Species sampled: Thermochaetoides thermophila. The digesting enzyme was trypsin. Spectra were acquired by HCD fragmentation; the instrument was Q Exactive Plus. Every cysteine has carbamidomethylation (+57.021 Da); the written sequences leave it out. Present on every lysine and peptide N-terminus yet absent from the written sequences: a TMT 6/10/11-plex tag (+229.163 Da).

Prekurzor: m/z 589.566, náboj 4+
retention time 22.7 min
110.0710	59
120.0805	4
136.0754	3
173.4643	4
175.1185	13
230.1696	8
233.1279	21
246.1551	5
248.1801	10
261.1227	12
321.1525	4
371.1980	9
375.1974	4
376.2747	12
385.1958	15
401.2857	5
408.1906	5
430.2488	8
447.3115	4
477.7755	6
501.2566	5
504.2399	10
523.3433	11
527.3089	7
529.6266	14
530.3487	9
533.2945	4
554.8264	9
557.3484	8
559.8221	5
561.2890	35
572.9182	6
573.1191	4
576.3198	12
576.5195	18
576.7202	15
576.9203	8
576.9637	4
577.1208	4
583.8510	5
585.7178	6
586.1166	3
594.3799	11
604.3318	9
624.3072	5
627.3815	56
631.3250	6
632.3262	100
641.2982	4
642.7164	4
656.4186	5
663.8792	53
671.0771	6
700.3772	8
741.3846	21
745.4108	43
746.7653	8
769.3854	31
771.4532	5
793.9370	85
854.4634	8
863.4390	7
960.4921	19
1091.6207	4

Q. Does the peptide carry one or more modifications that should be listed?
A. Negative.

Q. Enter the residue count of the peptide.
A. Peptide length = 18 residues.

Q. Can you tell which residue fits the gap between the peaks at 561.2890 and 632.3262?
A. Here the gap is 71.0372, a match for alanine (A) with its residue mass of 71.0371.

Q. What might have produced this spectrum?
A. EAMAHPYFAPIRDPEILR
Certainty: almost certain

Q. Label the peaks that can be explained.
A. 175.1185 y1; 401.2857 y3; 627.3815 y5; 554.8264 y9(2+); 663.8792 y11(2+); 745.4108 y12(2+); 793.9370 y13(2+); 529.6266 y13(3+); 430.2488 b2; 561.2890 b3; 632.3262 b4; 769.3854 b5; 385.1958 b5(2+); 624.3072 b9(2+); 576.9637 b13(3+); 1091.6207 y9-NH3; 533.2945 a3; 604.3318 a4; 233.1279 int. PY-CO; 261.1227 int. PY; 408.1906 int. PYF; 110.0710 immonium H; 120.0805 immonium F; 136.0754 immonium Y; 230.1696 tag ion